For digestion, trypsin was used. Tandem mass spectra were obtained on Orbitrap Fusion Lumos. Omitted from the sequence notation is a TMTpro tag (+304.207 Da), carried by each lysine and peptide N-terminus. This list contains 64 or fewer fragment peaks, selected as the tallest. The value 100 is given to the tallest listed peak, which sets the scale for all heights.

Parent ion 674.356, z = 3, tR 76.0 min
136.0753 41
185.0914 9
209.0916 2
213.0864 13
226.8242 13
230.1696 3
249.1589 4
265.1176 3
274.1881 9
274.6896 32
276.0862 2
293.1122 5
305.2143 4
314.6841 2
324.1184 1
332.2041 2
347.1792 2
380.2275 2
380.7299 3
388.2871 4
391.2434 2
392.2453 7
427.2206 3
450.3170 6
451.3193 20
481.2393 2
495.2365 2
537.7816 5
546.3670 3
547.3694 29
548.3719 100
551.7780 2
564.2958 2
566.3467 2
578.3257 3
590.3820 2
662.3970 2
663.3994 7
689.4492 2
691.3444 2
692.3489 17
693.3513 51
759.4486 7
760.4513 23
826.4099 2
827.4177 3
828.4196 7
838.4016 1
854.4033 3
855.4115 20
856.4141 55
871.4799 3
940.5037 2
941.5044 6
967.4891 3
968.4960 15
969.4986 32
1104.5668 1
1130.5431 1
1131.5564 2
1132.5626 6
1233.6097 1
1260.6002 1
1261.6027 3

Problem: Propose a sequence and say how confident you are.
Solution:
1. SWDYLYEPDPK (confident, 99%)

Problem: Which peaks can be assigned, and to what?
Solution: [(451.3193, "y1"), (548.3719, "y2"), (274.6896, "y2^2"), (663.3994, "y3"), (332.2041, "y3^2"), (760.4513, "y4"), (380.7299, "y4^2"), (392.2453, "b1"), (578.3257, "b2"), (693.3513, "b3"), (856.4141, "b4"), (969.4986, "b5"), (1132.5626, "b6"), (1261.6027, "b7"), (871.4799, "y5-H2O"), (838.4016, "b4-H2O"), (828.4196, "a4"), (941.5044, "a5"), (1104.5668, "a6"), (1233.6097, "a7"), (185.0914, "PD-CO internal"), (213.0864, "PD internal"), (265.1176, "YE-CO internal"), (293.1122, "YE internal"), (136.0753, "imm Y"), (305.2143, "cleaved tag")]

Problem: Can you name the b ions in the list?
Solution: b1, b2, b3, b4, b5, b6 and b7.